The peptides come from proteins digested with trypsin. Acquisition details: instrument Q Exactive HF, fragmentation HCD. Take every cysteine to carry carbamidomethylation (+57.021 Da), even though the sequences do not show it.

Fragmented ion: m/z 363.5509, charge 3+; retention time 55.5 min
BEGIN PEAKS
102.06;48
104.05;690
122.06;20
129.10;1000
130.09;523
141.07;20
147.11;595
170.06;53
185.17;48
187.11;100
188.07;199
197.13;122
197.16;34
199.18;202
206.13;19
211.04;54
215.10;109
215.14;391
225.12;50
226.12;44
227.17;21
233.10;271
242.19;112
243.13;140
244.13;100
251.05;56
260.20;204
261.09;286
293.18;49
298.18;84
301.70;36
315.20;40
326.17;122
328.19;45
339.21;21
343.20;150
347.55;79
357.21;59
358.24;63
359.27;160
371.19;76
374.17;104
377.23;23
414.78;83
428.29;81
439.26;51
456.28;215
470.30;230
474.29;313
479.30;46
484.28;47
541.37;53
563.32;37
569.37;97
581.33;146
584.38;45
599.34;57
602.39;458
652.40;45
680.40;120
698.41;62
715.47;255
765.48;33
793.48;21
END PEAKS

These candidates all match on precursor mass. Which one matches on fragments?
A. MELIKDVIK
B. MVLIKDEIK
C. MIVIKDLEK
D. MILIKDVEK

Choice A (MELIKDVIK). Count of matched b and y ions: 12 for A, 3 for B, 2 for C and 2 for D.

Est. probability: 99%
Interpreted peaks: 147.11 [y1 +K] | 260.20 [y2 +I] | 359.27 [y3 +V] | 474.29 [y4 +D] | 602.39 [y5 +K] | 301.70 [y5²⁺] | 715.47 [y6 +I] | 358.24 [y6²⁺] | 414.78 [y7²⁺ +L] | 479.30 [y8²⁺ +E] | 261.09 [b2 +ME] | 374.17 [b3 +L] | 129.10 [y1-H2O] | 130.09 [y1-NH3] | 242.19 [y2-H2O] | 456.28 [y4-H2O] | 584.38 [y5-H2O] | 293.18 [y5-NH3²⁺] | 470.30 [y8-H2O²⁺] | 233.10 [a2] | 187.11 [internal-DV-CO] | 199.18 [internal-LI-CO] | 215.10 [internal-DV] | 215.14 [internal-EL-CO] | 225.12 [internal-EL-H2O] | 227.17 [internal-LI] | 243.13 [internal-EL] | 244.13 [internal-KD] | 328.19 [internal-DVI] | 343.20 [internal-KDV] | 357.21 [internal-IKD] | 102.06 [imm. E] | 104.05 [imm. M]